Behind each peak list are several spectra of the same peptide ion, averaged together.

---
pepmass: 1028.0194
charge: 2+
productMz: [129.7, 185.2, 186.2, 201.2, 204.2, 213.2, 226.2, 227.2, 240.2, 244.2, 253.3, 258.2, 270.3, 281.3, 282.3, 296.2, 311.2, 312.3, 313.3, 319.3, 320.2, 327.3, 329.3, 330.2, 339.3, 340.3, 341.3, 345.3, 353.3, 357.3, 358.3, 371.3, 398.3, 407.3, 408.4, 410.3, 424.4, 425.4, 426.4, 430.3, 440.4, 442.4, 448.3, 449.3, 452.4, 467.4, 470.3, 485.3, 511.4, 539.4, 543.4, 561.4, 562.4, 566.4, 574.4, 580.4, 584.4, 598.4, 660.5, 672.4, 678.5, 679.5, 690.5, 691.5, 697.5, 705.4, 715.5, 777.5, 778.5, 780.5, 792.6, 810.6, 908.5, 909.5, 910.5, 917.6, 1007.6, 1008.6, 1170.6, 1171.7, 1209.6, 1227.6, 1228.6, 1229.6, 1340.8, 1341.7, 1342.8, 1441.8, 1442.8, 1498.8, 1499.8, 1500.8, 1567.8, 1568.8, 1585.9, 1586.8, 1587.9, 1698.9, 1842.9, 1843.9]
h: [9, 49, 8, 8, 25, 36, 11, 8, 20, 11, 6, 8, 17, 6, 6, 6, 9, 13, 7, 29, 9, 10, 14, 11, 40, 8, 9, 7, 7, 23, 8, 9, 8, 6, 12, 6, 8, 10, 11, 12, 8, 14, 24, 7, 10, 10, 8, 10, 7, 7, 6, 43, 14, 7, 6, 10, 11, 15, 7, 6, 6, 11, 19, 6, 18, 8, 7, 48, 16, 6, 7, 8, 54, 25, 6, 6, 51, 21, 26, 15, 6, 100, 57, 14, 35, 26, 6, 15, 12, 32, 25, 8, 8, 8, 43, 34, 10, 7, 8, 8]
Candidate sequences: {"IVGSLSGTLGYVMSELEDGK": "99%"}
PTMs: none | Elemental formula: C89H147N21O32S | Monoisotopic mass: 2054.0242 Da | Matched intensity: 71% | Bond coverage: 17 of 19
Fragment ions: a2 = 185.2 | y2 = 204.2 | b2 = 213.2 | b3-NH3 = 253.3 | b3 = 270.3 | y3 = 319.3 | a4 = 329.3 | b4-H2O = 339.3 | b4 = 357.3 | b4 iso1 = 358.3 | y4-H2O = 430.3 | a5 = 442.4 | y4 = 448.3 | y4 iso1 = 449.3 | b5-H2O = 452.4 | b5 = 470.3 | b6-H2O = 539.4 | y5-H2O = 543.4 | y5 = 561.4 | y5 iso1 = 562.4 | y6-H2O = 672.4 | y6 = 690.5 | y6 iso1 = 691.5 | b8-H2O = 697.5 | b8 = 715.5 | y7 = 777.5 | y7 iso1 = 778.5 | b9-H2O = 810.6 | y8 = 908.5 | y8 iso1 = 909.5 | y9 = 1007.6 | y9 iso1 = 1008.6 | y10 = 1170.6 | y10 iso1 = 1171.7 | y11-H2O = 1209.6 | y11 = 1227.6 | y11 iso1 = 1228.6 | y12 = 1340.8 | y12 iso1 = 1341.7 | y13 = 1441.8 | y13 iso1 = 1442.8 | y14 = 1498.8 | y14 iso1 = 1499.8 | y15-H2O = 1567.8 | y15 = 1585.9 | y15 iso1 = 1586.8 | y16 = 1698.9 | y18 = 1842.9 | y18 iso1 = 1843.9

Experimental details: This sample is of Zea mays origin. Ions fragmented via HCD. Fragment masses are of low resolution, good to about 0.5 m/z.